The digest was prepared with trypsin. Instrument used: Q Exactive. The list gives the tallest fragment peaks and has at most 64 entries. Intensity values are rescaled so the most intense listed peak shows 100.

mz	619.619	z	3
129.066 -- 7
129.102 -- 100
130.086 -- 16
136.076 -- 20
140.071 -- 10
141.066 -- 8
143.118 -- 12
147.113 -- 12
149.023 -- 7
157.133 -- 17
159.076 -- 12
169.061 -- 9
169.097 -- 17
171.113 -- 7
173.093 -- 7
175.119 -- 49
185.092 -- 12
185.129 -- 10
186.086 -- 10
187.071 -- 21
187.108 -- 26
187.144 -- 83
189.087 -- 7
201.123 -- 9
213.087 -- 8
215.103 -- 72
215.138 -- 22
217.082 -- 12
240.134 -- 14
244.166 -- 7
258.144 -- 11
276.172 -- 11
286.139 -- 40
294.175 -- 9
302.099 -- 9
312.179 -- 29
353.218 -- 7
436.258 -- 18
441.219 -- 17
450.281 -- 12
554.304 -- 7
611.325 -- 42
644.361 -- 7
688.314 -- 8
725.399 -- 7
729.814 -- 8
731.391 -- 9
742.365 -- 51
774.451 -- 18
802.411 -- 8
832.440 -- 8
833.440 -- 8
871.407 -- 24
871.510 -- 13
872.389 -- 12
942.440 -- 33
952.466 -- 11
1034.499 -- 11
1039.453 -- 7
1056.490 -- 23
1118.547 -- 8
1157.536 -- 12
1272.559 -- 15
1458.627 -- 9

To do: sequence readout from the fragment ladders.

The 3+ precursor ion, m/z 619.619, has neutral mass 1855.835 Da.

Starting from water plus a proton (19.018), the y series reads from the C-terminus:
y1 175.119: +156.101 = R
y2 312.179: +137.060 = H
y3 441.219: +129.040 = E
y4 554.304: +113.085 = L/I
y5 611.325: +57.021 = G
y6 742.365: +131.040 = M
y7 871.407: +129.042 = E
y8 942.440: +71.033 = A
y9 1056.490: +114.050 = N
y10 1157.536: +101.046 = T
y11 1272.559: +115.023 = D
y 1458.627: +186.068 = a gap that may be W, or A + D, or E + G (this step gives no order)
How far from the last y ion to MH+? 398.22 = residues left unassigned

From the N-terminus, the b series, with one proton (1.007) as its origin:
b2 215.103: +214.096 = a gap that may be D + V (this step gives no order)
b3 286.139: +71.036 = A

Across the two ladders, b 286.139 to the complement of y 1458.627: 113.08 = L/I

Putting the steps together: [214.096 Da]AL[186.068 Da]DTNAEMGLEHR. This is not a full sequence. L is written for L/I.

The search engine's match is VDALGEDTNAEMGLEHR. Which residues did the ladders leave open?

The gap of 214.096 is VD, calculated 214.095.
The gap of 186.068 is GE, calculated 186.064.
Its calculated mass is 1855.837 Da, and the precursor gives 1855.835.

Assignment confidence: 99%
Annotated peaks: 175.119: y(1); 312.179: y(2); 441.219: y(3); 554.304: y(4); 611.325: y(5); 742.365: y(6); 871.407: y(7); 942.440: y(8); 1056.490: y(9); 1157.536: y(10); 1272.559: y(11); 1458.627: y(13); 729.814: y(13)^2+; 215.103: b(2); 286.139: b(3); 1039.453: y(9)-17; 187.108: a(2); 258.144: a(3); 143.118: internal-LG-28; 157.133: internal-AL-28; 159.076: internal-DA-28; 171.113: internal-LG; 185.129: internal-AL; 186.086: internal-NA; 187.071: internal-DA; 189.087: internal-DT-28; 217.082: internal-DT; 302.099: internal-GED